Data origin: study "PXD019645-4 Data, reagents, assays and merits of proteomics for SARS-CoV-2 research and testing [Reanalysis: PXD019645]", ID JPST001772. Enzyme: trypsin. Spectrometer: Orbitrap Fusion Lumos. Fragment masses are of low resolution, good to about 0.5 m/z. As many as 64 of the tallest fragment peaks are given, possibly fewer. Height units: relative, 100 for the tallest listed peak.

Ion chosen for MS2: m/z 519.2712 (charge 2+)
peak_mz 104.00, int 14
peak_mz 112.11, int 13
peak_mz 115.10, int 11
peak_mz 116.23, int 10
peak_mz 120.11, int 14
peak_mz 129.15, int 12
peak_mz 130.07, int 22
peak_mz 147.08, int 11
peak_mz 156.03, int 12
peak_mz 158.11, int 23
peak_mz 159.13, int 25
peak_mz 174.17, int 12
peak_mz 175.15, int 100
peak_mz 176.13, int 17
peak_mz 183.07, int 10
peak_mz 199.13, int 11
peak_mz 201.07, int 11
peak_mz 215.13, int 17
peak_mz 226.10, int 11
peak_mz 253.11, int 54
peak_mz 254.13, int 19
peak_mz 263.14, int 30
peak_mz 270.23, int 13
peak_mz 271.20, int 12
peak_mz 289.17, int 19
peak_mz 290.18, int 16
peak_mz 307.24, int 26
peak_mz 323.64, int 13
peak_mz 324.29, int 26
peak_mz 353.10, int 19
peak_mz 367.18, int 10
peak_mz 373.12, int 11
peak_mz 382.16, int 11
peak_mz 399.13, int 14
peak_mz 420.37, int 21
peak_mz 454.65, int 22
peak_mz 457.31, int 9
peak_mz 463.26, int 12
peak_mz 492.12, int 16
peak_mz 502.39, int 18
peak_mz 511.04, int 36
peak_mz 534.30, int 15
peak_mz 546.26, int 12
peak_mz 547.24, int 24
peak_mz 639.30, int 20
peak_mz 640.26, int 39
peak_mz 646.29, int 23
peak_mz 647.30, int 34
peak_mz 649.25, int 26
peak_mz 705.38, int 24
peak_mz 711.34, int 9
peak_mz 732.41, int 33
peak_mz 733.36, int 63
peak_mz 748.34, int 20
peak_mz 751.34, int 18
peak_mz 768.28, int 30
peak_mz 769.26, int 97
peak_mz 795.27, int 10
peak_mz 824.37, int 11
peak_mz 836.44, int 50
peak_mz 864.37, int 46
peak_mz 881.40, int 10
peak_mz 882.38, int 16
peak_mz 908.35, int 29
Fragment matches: 175.15 = y1; 253.11 = b2-17; 732.41 = b5; 768.28 = y5; 159.13 = Imm-W; 158.11 = y1-17; 639.30 = y4; 289.17 = y2-17; 751.34 = y5-17; 492.12 = y3; 399.13 = b3; 120.11 = Imm-F; 104.00 = Imm-M; 270.23 = b2; 546.26 = b4; 382.16 = b3-17
Proposed sequence: LREFWMR
P(correct): 0.95
Modified residues: none | Chemical formula: C48H72N14O10S | Theoretical neutral mass: 1036.5277 Da | Precursor mass error: +0.2 ppm | Share of listed intensity explained: 29% | Observed mass: 1036.528 Da | Order taken from the database: L1-R2